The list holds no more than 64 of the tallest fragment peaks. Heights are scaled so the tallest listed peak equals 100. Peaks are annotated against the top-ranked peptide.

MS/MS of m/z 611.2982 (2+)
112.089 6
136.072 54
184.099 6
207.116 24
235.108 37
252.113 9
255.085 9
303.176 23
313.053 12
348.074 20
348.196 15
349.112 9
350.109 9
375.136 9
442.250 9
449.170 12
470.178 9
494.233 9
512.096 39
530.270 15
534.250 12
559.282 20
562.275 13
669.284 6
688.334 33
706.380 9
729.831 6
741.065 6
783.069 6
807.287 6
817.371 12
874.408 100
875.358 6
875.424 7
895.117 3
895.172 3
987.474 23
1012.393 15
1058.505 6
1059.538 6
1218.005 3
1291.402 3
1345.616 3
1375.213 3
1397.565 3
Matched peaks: 207.116: a2, 235.108: b2, 303.176: y2, 348.196: b3, 534.250: b5, 688.334: y6, 817.371: y7, 874.408: y8, 987.474: y9, 1058.505: y10
Suggested sequence: YALGEENAAQR (confidence 99%)
Formula: C51H80N16O19 | Bond coverage: 6 of 10 | Order taken from the database: E6-A9, Q10-R11

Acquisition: Phosphopeptide analysis by LC-MS/MS on a TripleTOF 5600; identification with Mascot and label-free quantification with Skyline. Sample conditions: organism: Physcomitrella patens. The protease used was trypsin. Mass spectrometer used: TripleTOF 5600.